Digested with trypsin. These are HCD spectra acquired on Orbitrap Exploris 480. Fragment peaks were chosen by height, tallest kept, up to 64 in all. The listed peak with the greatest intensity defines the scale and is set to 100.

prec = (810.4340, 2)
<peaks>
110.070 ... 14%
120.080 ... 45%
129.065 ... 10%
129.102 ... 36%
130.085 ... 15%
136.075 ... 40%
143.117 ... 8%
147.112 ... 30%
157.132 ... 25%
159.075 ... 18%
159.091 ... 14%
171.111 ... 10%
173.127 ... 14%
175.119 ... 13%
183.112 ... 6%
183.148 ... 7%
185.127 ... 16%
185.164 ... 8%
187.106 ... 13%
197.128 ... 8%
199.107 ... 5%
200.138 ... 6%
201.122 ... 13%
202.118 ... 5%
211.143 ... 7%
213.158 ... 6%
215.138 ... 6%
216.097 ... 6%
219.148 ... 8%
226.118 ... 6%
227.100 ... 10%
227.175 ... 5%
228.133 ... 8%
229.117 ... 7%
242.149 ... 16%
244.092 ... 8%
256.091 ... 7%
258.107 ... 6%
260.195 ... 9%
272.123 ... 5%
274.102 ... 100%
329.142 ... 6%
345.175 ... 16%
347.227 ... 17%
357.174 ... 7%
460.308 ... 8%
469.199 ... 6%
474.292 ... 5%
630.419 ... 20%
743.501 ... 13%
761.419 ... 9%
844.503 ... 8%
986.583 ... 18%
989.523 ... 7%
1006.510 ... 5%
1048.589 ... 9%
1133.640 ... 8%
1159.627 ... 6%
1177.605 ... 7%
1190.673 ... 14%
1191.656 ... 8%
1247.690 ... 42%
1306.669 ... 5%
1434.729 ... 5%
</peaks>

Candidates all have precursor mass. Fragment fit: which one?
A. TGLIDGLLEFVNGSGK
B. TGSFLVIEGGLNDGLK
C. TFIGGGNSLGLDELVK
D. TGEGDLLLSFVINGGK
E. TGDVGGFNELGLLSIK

E fits best. Matched ions (b and y): 2 for A, 3 for B, 1 for C, 2 for D and 12 for E.

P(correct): 0.99
Matched peaks: 274.102 b3; 120.080 Imm-F; 1247.690 y12; 129.102 y1-18; 147.112 y1; 630.419 y6; 159.075 b2; 986.583 y9; 347.227 y3; 130.085 y1-17; 1190.673 y11; 173.127 int LS-28; 201.122 int LS; 743.501 y7; 171.111 int LG; 260.195 y2; 1133.640 y10; 460.308 y4; 143.117 int LG-28; 244.092 int NE; 357.174 int NEL; 256.091 b3-18; 469.199 b6-18; 216.097 int NE-28; 329.142 int GDVG; 183.112 int LS-18; 227.175 int LL; 272.123 int GDV